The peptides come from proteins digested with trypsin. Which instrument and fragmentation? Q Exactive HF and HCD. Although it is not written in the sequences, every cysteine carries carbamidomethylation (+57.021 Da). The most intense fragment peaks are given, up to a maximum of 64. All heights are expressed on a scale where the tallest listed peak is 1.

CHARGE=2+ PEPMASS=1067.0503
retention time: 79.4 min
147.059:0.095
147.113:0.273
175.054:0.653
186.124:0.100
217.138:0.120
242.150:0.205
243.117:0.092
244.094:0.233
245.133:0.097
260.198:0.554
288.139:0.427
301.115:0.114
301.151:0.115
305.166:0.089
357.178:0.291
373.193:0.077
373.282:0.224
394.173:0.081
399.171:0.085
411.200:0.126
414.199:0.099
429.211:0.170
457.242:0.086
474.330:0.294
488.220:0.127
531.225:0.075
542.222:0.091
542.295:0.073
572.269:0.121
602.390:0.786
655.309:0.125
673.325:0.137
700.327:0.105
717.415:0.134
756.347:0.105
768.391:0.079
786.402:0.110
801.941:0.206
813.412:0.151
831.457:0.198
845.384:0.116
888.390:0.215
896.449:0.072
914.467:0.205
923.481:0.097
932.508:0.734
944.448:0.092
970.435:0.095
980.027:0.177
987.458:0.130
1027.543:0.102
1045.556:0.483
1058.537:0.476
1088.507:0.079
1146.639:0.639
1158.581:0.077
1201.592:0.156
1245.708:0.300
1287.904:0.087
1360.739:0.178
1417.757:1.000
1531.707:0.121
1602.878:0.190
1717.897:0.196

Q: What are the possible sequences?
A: [+43.0058]-MIQDGKGDVTITNDGATILK - 0.90

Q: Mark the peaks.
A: 147.059: a1, 147.113: y1, 175.054: b1, 186.124: internal GK, 242.150: internal IQ, 244.094: internal QD, 260.198: y2, 288.139: b2, 301.115: internal QDG, 301.151: internal DGK, 357.178: internal IQD, 373.282: y3, 399.171: b3-17, 414.199: internal IQDG, 429.211: internal QDGK, 474.330: y4, 531.225: b4, 602.390: y6, 700.327: b13-17^2+, 717.415: y7, 801.941: y16^2+, 831.457: y8, 888.390: b8, 923.481: y18^2+, 932.508: y9, 970.435: b9-17, 980.027: y19^2+, 987.458: b9, 1058.537: parent-17^2+, 1088.507: b10, 1146.639: y11, 1201.592: b11, 1245.708: y12, 1360.739: y13, 1417.757: y14, 1531.707: b14, 1602.878: y16, 1717.897: y17

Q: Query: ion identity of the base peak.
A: The peak at m/z 1417.757 is the ion y14, which here means the last 14 residues (GDVTITNDGATILK), charge 1+.